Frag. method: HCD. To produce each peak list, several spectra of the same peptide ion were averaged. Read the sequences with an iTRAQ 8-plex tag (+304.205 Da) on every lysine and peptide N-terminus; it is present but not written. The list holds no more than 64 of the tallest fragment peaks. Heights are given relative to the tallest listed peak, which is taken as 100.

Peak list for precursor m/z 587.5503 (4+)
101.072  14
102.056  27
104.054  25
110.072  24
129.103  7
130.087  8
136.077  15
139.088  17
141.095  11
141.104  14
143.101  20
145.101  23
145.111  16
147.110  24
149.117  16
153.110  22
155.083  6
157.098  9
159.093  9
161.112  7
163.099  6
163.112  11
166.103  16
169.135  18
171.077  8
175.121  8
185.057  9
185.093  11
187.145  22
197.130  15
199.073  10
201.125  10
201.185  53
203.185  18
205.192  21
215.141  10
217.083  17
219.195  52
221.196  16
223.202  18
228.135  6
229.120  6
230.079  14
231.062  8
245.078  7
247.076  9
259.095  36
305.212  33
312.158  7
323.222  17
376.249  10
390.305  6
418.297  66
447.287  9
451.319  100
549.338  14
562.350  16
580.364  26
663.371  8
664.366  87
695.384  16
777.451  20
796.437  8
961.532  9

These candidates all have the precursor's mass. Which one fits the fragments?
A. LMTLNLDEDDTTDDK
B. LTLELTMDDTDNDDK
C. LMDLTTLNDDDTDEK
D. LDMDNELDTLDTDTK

The answer is LMDLTTLNDDDTDEK, option C. Matched ions (b and y): 3 for A, 2 for B, 8 for C and 4 for D.

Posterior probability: 0.99
Fragment assignments: 451.32 is y(1) +K; 580.36 is y(2) +E; 695.38 is y(3) +D; 796.44 is y(4) +T; 418.30 is b(1) +L; 549.34 is b(2) +M; 664.37 is b(3) +D; 777.45 is b(4) +L; 562.35 is y(2)-H2O; 961.53 is b(6)-H2O; 390.31 is a(1); 102.06 is imm(E); 104.05 is imm(M); 305.21 is tag ion